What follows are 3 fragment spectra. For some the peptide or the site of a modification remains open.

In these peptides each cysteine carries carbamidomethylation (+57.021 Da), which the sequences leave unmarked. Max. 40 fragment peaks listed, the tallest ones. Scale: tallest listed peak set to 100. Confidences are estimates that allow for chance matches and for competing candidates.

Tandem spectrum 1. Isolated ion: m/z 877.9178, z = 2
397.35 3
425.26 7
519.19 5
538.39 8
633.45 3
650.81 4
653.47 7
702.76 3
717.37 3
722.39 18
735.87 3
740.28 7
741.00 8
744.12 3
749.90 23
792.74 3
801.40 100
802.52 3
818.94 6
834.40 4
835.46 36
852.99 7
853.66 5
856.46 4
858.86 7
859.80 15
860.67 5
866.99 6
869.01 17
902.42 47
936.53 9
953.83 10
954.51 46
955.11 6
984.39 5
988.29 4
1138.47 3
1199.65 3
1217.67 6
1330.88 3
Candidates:
#1 [-17.0265]-CIPALDSLTPANEDQK, probability 0.99
Formula: C74H119N19O28S; Species: Homo sapiens; Residues whose order the peaks leave open: C1-I2, P3-A4, P10-A11, E13-K16
Peak assignments:
a4	397.35
b4	425.26
y4	519.19
b5	538.39
y5	633.45
b6	653.47
b7-H2O	722.39
b7	740.28
y14^2	749.90
y7	801.40
y7 isotope	802.52
b8-H2O	835.46
precursor-H2O^2	869.01
y8	902.42
b9-H2O	936.53
b9	954.51
y11-H2O	1199.65
y11	1217.67
y12	1330.88

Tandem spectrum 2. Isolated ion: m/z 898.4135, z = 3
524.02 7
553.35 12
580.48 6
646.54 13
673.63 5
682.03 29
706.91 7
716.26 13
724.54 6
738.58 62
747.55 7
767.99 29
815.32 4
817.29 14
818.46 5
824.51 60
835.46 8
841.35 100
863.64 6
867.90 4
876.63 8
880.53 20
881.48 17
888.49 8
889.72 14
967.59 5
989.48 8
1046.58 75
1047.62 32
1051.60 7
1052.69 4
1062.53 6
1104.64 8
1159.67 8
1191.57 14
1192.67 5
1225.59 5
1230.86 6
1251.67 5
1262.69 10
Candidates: unidentified

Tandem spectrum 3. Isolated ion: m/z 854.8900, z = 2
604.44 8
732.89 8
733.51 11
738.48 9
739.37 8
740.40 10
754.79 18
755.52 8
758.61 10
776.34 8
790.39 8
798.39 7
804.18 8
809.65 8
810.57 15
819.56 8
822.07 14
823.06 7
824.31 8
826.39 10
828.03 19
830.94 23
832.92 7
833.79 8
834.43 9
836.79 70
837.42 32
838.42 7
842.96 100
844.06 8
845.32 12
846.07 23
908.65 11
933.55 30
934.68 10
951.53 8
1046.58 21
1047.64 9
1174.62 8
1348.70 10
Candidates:
#1 AECSSQLAEEEEKAK, probability 0.99
Formula: C68H113N19O30S; Species: Homo sapiens; Residues whose order the peaks leave open: A1-E2, A8-E9, E11-K15
Peak assignments:
y5	604.44
y6	733.51
y13^2	754.79
b7	776.34
y14-H2O^2	810.57
precursor-H2O^2	846.07
y8	933.55
y8 isotope	934.68
y9	1046.58
y9 isotope	1047.64
y10	1174.62
y12	1348.70

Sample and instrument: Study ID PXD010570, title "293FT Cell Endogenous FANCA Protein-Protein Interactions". Biological source: Homo sapiens. FANCA protein interactions were mapped in 293FT human embryonic kidney cells by endogenous co-immunoprecipitation with anti-FANCA antibody, with rabbit IgG beads as negative control, to optimise the method and define a non-pancreatic FANCA interactome for comparison with beta cell interactions. MS2 resolution: low (0.5 m/z tolerance).